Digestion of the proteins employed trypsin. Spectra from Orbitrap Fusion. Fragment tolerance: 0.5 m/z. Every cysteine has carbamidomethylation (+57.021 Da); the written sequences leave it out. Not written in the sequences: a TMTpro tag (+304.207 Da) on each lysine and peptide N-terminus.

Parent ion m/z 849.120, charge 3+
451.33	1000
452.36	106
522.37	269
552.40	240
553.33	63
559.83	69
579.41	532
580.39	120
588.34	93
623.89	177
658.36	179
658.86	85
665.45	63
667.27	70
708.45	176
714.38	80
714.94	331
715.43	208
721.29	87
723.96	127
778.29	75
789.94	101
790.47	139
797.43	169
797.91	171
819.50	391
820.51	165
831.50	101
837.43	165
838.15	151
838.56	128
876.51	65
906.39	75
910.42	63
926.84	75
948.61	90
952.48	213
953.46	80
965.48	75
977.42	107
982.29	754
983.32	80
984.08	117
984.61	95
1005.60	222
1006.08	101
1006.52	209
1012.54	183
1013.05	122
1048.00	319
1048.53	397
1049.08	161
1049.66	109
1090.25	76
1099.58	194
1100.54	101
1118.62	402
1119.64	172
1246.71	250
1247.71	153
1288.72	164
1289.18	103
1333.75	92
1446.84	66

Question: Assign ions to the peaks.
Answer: 451.33 is y1+, 452.36 is y1+ M+1, 522.37 is y2+, 559.83 is b7++, 579.41 is y3+, 580.39 is y3+ M+1, 623.89 is b9++, 658.36 is b10-H2O++, 667.27 is b10++, 708.45 is y4+, 714.38 is y11++, 723.96 is b11++, 797.91 is b12++, 819.50 is y5-H2O+, 820.51 is y5-H2O+ M+1, 837.43 is y5+, 876.51 is b5+, 910.42 is b14-H2O++, 952.48 is y6+, 953.46 is y6+ M+1, 984.08 is b15++, 1005.60 is b6+, 1006.08 is y16-H2O++, 1012.54 is b16++, 1048.00 is b17++, 1099.58 is y7+, 1100.54 is y7+ M+1, 1118.62 is b7+, 1119.64 is b7+ M+1, 1246.71 is b9+, 1247.71 is b9+ M+1, 1333.75 is b10+, 1446.84 is b11+

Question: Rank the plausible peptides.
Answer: VLNNMEIGASLFDEEGAK - very high

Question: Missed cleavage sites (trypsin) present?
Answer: Zero.

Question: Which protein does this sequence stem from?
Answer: Phosphoglycerate kinase (EGK_14994, G7MPJ6), residues 247 to 264 (not unique: other genes encoding it, 1).